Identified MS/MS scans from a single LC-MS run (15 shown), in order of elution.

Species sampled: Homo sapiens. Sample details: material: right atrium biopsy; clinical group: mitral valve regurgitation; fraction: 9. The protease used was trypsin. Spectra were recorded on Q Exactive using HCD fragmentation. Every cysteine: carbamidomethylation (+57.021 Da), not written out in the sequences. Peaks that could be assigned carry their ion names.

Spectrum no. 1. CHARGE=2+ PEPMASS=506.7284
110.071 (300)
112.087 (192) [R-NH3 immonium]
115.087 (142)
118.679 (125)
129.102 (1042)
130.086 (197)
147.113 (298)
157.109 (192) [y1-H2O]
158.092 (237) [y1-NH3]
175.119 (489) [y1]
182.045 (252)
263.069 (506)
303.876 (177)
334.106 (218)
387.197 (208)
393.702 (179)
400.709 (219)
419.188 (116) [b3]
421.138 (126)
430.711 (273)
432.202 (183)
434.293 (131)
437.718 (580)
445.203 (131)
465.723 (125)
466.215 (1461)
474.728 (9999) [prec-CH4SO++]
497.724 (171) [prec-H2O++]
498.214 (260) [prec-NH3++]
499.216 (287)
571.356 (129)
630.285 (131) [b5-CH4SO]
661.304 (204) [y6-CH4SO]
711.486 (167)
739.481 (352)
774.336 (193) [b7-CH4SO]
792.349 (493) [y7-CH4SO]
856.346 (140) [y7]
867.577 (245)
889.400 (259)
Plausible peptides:
1) RMMM[Oxidation]QSGR: 0.85
2) other: 0.15

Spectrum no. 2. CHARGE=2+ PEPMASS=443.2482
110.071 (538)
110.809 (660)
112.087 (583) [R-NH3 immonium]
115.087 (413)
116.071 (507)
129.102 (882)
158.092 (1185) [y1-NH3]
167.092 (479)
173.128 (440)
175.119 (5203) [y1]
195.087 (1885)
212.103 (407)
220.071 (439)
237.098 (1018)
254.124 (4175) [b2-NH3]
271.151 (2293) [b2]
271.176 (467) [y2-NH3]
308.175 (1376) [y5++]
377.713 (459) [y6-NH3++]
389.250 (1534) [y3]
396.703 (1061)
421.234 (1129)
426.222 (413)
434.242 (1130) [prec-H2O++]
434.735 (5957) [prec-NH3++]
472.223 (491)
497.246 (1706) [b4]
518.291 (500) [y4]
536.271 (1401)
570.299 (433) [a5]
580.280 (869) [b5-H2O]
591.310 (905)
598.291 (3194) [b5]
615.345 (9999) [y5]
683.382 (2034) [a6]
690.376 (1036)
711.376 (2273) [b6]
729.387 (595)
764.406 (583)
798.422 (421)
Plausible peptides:
1) NRPETIR: 0.99

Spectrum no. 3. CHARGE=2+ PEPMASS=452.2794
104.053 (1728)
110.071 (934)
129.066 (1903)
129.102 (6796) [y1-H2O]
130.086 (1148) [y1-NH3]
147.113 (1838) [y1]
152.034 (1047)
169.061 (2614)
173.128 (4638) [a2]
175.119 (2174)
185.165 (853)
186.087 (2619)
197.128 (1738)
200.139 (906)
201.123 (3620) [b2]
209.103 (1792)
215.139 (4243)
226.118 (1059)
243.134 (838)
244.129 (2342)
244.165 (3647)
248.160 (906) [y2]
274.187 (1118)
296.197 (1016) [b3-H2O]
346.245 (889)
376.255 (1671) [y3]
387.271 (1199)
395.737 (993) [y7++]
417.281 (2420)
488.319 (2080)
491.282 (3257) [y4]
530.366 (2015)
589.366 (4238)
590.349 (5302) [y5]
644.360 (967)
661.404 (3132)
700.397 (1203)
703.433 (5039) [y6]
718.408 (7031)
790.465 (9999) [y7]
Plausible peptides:
1) ISLVDKTK: 0.99

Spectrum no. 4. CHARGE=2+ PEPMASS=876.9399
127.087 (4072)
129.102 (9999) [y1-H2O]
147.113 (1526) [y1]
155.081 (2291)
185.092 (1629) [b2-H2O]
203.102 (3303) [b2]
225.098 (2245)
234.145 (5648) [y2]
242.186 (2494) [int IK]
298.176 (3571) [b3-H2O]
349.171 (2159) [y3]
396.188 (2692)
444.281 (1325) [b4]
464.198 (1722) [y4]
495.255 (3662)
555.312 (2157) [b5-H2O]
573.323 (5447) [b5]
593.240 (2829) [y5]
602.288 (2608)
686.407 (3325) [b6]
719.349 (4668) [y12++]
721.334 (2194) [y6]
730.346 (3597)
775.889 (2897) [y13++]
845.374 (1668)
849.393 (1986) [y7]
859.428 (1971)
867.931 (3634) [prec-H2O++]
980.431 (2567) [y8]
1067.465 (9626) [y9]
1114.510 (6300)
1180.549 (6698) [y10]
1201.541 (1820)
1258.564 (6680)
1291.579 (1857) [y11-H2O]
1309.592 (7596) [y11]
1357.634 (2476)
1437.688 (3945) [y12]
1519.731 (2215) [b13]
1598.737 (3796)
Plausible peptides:
1) TTIKEISMQKEDDSK: 0.99

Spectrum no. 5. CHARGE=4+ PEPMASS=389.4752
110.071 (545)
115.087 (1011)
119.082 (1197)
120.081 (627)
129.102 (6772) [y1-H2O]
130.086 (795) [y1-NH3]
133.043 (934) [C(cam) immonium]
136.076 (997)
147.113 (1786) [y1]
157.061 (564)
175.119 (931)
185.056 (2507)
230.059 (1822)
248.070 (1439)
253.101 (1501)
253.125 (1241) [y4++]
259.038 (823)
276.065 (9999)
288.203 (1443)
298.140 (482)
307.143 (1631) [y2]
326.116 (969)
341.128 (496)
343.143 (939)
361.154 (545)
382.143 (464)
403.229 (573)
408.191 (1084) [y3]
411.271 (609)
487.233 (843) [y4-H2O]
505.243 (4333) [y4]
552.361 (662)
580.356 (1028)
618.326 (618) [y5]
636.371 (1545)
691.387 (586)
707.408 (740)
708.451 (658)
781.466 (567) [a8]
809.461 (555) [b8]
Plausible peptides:
1) TQARPVGVKIPTCK: 0.90

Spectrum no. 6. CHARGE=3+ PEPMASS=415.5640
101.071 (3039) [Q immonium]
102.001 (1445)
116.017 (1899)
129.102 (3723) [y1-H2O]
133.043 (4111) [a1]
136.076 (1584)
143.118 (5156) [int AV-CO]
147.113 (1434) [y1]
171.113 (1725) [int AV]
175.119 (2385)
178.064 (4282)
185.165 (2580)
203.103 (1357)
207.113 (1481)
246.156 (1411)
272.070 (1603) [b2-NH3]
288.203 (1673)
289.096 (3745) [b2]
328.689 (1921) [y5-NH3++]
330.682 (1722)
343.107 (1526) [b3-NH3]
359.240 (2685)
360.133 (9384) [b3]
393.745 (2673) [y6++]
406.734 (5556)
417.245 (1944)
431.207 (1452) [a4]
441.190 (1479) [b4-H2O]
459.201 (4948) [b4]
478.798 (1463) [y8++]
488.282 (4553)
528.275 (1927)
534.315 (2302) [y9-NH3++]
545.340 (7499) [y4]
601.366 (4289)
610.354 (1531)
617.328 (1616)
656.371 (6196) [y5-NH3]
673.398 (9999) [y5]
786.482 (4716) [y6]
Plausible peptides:
1) CQAVIQELRK: 0.99

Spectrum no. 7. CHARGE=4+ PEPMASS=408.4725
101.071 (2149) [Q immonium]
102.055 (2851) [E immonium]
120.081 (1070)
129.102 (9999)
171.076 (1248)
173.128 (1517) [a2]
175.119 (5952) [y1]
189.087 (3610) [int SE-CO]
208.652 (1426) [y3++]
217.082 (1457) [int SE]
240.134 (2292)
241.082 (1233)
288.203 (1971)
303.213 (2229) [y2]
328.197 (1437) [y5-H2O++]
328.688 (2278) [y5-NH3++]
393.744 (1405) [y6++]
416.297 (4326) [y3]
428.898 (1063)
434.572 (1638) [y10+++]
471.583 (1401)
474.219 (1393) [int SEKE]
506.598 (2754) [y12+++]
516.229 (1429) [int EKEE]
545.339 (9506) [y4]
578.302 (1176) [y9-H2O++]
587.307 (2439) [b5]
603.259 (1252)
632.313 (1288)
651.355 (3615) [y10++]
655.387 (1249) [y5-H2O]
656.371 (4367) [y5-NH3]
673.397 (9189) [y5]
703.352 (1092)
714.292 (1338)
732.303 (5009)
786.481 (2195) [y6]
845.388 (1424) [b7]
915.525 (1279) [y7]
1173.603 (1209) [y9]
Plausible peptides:
1) LSEKEEEIQELKR: 0.99

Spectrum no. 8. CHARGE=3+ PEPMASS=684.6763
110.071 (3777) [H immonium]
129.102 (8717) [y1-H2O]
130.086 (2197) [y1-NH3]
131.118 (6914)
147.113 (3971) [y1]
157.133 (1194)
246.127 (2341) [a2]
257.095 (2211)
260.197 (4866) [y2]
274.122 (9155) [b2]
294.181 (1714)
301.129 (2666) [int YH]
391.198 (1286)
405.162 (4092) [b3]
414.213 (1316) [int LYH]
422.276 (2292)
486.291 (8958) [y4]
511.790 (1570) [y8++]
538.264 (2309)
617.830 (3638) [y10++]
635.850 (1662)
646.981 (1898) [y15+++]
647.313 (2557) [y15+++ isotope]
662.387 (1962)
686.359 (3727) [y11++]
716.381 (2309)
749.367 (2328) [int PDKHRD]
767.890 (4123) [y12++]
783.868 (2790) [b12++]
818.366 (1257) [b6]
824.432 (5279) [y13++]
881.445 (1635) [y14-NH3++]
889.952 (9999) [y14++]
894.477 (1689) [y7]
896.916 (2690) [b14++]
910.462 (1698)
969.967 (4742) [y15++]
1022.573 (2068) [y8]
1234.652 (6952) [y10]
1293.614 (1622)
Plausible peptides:
1) LCMLYHPDKHRDPELK: 0.99

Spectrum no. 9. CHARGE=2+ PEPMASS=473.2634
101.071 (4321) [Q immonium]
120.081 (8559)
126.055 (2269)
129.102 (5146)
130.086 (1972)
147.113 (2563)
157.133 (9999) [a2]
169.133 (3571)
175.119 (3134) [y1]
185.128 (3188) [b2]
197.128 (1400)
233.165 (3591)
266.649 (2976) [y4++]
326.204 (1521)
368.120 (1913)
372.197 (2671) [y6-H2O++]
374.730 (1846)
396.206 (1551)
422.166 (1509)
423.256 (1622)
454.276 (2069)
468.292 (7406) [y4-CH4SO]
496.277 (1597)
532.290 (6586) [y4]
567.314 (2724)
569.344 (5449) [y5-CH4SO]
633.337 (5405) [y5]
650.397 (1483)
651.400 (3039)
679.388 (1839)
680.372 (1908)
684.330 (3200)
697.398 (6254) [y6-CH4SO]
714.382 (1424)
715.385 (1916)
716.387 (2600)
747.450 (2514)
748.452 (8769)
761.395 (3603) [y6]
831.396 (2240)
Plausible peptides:
1) ALQTPLM[Oxidation]R: 0.98

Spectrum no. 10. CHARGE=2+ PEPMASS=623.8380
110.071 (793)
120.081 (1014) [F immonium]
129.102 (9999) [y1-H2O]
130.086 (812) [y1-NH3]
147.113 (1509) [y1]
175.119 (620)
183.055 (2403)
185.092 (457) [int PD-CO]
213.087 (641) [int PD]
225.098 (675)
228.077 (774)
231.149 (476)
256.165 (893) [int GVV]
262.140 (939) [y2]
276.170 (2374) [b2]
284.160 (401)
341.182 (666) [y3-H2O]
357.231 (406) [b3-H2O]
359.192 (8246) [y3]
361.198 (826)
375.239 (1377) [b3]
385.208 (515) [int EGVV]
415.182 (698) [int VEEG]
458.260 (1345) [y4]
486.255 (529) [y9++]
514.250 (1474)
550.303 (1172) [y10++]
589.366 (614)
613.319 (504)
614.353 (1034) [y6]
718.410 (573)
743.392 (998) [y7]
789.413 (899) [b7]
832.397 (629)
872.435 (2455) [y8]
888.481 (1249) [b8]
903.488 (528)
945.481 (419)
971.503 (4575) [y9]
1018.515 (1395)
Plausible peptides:
1) FKVEEGVVPDK: 0.99

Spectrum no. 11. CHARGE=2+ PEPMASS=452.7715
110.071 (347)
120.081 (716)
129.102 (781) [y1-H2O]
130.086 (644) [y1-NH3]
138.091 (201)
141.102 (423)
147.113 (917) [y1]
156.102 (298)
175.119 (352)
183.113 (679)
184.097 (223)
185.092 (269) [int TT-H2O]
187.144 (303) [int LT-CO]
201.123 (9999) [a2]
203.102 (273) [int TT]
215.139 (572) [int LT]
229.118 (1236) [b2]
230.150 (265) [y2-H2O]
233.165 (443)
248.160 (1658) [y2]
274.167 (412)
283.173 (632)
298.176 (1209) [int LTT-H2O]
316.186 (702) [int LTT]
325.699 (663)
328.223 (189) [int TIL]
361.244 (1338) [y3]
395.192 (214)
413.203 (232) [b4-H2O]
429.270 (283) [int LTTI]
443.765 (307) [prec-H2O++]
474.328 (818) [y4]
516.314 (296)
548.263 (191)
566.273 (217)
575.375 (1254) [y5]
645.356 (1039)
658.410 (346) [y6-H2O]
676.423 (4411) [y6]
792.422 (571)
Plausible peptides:
1) DLTTILTK: 0.99

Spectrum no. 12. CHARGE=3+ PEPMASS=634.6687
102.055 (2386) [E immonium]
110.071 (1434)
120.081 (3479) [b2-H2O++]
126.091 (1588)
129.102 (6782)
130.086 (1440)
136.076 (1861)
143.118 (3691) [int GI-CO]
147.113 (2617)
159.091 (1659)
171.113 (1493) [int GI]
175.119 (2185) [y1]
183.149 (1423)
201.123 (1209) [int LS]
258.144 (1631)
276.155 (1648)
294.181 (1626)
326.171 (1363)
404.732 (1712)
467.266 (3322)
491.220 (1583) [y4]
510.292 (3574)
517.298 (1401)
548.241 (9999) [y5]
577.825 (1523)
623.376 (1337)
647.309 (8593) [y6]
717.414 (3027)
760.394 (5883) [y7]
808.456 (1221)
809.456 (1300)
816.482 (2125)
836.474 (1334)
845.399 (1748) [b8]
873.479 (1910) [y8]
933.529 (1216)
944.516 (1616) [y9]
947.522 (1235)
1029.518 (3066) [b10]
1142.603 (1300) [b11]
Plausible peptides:
1) QKSELSDGIAILVGSNDR: 0.90

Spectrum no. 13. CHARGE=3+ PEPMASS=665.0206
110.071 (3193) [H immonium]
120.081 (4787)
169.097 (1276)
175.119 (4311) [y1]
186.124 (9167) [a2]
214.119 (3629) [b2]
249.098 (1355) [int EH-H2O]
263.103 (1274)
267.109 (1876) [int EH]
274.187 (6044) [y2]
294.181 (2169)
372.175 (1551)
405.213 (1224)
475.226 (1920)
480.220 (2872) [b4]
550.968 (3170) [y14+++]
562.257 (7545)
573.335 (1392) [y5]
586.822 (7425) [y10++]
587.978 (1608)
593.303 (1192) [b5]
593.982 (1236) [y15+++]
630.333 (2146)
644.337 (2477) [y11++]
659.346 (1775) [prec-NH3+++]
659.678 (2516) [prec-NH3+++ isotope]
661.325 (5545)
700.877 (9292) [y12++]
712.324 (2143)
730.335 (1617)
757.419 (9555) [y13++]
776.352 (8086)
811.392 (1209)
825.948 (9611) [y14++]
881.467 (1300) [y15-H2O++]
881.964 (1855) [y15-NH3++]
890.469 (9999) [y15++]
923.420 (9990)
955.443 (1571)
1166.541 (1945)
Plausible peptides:
1) NVEHIIDSLRNEGIEVR: 0.99
Another precursor seems to contribute: GTGGVDTAAVGSVFDVSNADR (3+), giving y4 475.226, y5 562.257, y6 661.325, b9 730.335, y7 776.352, y8 923.420, y11 1166.541

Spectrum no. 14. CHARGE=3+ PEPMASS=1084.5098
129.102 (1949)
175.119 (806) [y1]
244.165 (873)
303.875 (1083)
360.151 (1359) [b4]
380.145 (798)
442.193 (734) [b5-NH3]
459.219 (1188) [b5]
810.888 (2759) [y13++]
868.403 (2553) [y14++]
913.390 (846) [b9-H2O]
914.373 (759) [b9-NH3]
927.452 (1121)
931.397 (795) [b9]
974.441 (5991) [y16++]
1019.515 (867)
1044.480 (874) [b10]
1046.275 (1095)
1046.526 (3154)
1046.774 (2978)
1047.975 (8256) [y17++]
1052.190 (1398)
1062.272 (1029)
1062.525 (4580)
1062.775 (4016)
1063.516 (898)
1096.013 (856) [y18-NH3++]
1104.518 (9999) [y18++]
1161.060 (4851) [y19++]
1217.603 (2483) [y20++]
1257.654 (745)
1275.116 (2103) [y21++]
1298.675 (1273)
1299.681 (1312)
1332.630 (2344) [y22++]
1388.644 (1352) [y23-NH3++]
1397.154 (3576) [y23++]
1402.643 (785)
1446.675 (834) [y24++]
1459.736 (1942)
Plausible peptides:
1) TSGNVEDDLIIFPDDCEFKRVPQCPSGR: 0.90

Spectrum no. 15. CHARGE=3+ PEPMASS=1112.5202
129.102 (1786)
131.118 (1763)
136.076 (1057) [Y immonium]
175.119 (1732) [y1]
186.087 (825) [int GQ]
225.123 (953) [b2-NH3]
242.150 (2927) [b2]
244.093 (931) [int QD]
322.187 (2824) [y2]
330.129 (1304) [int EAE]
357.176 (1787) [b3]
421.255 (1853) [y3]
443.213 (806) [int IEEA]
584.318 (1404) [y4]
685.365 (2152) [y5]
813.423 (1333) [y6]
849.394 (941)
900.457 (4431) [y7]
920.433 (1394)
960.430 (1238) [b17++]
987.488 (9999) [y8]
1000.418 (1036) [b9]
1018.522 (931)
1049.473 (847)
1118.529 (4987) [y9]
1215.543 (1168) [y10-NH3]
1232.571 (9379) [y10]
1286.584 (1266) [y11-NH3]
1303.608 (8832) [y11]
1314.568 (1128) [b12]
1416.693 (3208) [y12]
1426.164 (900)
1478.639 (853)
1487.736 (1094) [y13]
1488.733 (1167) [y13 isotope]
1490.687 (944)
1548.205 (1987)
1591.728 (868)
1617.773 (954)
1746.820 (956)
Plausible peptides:
1) LQDEGQEAEGEKYIEEALANMSSQTYVFR: 0.99